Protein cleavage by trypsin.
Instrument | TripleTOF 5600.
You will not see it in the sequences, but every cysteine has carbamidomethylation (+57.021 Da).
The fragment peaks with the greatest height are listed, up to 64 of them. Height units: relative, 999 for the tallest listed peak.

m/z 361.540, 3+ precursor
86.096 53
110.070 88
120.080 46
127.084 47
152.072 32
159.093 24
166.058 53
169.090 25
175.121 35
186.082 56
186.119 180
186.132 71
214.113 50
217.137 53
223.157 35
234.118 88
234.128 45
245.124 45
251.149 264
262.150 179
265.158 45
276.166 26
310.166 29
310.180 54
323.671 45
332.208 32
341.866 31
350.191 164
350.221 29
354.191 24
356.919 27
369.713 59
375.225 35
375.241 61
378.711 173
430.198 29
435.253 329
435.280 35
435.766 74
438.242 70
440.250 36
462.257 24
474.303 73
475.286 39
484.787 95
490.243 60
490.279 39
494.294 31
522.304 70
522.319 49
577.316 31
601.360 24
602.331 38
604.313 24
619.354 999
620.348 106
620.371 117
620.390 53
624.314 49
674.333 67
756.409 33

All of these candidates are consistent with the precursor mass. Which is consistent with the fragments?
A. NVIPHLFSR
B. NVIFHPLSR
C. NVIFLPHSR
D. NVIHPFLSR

The answer is D. The b and y ion matches total 7 for A, 7 for B, 6 for C and 10 for D.

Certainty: very strong
Identified fragments: 619.354 [y5]; 435.253 [y7(2+)]; 251.149 [internal-IH]; 262.150 [y2]; 378.711 [y6(2+)]; 484.787 [y8(2+)]; 110.070 [immonium H]; 522.304 [y4]; 375.241 [y3]; 369.713 [y6-H2O(2+)]; 310.180 [y5(2+)]; 86.096 [immonium L/I]; 120.080 [immonium F]; 245.124 [y2-NH3]; 602.331 [y5-NH3]; 175.121 [y1]; 223.157 [internal-IH-CO]; 756.409 [y6]; 350.221 [internal-VIH]